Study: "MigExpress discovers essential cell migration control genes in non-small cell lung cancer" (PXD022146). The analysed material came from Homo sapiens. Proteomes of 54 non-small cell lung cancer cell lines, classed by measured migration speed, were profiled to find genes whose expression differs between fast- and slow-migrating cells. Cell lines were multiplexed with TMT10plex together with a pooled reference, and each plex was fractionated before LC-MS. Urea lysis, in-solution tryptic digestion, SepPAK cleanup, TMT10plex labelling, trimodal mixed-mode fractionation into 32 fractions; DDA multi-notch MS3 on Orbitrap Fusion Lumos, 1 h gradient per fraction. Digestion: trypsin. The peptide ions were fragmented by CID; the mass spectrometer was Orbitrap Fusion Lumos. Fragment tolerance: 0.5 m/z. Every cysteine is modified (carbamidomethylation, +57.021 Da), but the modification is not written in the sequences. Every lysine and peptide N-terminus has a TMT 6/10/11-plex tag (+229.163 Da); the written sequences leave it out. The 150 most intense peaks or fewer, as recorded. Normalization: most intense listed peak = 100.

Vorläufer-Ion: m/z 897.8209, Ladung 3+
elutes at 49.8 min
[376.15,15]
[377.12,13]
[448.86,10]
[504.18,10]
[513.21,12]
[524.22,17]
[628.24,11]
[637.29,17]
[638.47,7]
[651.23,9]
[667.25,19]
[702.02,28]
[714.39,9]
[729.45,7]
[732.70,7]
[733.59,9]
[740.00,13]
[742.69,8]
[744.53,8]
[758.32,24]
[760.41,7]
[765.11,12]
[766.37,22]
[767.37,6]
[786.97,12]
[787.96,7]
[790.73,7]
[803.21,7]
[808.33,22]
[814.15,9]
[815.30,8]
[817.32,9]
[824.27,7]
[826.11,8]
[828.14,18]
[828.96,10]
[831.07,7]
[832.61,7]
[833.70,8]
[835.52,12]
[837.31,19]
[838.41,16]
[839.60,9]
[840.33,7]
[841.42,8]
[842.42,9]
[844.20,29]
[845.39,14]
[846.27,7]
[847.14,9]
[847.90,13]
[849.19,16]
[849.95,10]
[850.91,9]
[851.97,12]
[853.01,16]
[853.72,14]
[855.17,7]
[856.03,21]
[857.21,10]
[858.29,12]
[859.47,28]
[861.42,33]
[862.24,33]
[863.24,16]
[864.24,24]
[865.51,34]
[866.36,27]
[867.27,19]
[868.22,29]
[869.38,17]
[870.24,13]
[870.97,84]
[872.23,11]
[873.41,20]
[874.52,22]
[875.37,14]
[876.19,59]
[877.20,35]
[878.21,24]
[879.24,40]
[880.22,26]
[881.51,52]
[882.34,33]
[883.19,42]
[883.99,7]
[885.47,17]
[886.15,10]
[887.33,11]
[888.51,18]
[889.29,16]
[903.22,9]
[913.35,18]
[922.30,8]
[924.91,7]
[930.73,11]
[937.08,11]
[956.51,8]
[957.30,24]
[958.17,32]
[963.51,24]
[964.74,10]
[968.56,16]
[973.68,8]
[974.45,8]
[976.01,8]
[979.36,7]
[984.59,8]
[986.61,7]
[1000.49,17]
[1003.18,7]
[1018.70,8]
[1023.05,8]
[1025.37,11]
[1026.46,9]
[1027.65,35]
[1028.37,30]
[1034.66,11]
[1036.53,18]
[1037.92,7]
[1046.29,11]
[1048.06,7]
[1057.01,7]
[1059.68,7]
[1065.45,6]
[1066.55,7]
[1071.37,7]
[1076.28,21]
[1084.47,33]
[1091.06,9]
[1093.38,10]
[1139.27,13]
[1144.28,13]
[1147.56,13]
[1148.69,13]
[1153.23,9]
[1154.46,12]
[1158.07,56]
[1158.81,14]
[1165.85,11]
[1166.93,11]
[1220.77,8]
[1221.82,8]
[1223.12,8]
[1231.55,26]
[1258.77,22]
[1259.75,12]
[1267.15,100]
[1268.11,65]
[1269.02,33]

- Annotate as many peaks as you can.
  * 1158.07 = y(14)++
* 1084.47 = y(13)++
* 1028.37 = y(12)++
* 963.51 = y(11)++
* 766.37 = b(4)
* 524.22 = b(2)
* 376.15 = y(1)
* 765.11 = y(8)++
* 733.59 = y(2)
* 714.39 = y(7)++
* 767.37 = b(4) 13C

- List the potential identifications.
  1. FFIEFYSTCLEEYKK 0.99

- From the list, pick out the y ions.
  y1, y2, y7, y8, y11, y12, y13 and y14.

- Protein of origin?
  Phosphatidylinositol 3,4,5-trisphosphate 5-phosphatase 2 (INPPL1, O15357), residues 765 to 779.

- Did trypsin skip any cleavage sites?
  Missed after K14; count 1.